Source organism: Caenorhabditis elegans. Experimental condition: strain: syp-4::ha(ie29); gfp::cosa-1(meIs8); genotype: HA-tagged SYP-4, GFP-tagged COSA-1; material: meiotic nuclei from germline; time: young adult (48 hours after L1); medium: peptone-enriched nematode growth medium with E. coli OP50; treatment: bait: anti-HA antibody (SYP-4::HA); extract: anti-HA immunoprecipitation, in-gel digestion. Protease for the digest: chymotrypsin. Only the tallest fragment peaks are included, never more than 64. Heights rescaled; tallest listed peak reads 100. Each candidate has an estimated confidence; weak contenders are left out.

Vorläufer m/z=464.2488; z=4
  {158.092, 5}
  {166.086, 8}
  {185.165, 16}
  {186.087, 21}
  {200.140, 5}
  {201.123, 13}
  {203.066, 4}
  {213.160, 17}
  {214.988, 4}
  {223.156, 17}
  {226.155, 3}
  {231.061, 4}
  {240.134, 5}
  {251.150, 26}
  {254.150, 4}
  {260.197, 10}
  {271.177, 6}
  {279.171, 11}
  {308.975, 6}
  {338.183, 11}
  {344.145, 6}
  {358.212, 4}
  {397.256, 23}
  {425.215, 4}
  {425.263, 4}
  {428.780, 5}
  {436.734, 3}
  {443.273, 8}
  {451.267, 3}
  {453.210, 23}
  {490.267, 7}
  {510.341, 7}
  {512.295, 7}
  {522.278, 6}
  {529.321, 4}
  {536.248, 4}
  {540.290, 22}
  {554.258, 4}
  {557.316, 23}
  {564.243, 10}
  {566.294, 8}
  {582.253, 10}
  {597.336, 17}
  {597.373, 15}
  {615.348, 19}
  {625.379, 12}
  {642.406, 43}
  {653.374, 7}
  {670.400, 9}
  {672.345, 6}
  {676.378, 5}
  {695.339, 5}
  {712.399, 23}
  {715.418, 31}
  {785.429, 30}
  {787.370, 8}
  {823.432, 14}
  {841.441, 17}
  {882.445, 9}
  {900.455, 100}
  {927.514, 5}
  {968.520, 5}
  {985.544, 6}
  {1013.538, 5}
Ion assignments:
ion	m/z
y2 +IK	260.197
y3 +H	397.256
y4 +I	510.341
y5 +S	597.373
y6 +D	712.399
y7 +E	841.441
b4	443.273
b5 +N	557.316
b6 +I	670.400
b7 +D	785.429
b8 +D	900.455
b9 +I	1013.538
y7-H2O	823.432
b4-H2O	425.263
b5-NH3	540.290
b6-NH3	653.374
b8-H2O	882.445
a5	529.321
a6	642.406
a9	985.544
internal SI	201.123
internal DS	203.066
internal IH-CO	223.156
internal DD	231.061
internal IH	251.150
internal SIH	338.183
internal IDD	344.145
internal SIHI	451.267
internal DSIH	453.210
Peptide: RKGTNIDDIEDSIHIK
ID confidence: 99%
Mass error: +1.0 ppm | Cleavages seen: 11 of 15 | Protein match: Ribosome biogenesis protein NOP53 (Y39B6A.33, Q9NEU5) | Precursor neutral mass: 1852.966 Da | Cleavage: one end was not made by the enzyme